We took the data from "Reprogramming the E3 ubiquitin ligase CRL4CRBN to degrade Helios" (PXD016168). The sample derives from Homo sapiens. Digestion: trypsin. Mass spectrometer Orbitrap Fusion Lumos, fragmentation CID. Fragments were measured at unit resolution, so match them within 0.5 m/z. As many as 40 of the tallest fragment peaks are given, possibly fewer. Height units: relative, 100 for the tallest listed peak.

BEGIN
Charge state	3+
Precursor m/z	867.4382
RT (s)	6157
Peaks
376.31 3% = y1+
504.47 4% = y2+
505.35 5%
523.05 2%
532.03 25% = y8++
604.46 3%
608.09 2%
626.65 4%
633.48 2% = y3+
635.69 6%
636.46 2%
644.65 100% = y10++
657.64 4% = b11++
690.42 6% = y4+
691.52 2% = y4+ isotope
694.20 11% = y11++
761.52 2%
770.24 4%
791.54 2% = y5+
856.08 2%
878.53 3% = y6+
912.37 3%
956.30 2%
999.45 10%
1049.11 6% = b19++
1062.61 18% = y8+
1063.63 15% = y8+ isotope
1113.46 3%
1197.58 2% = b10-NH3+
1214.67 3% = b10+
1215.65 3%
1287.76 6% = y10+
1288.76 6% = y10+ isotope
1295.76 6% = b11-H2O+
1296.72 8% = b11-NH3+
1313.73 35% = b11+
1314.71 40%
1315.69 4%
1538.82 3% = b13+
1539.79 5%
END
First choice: ENFC[Carbamidomethyl]NIHVSLVPQPSSTGEQK[TMT6plex] (confidence 99%)
Chemical formula: C109[13C]4H179N30[15N]O37S | Calculated mass: 2599.2903 Da | Error: +0.9 ppm | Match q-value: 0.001 | Taxon: Homo sapiens | Measured neutral mass: 2599.293 Da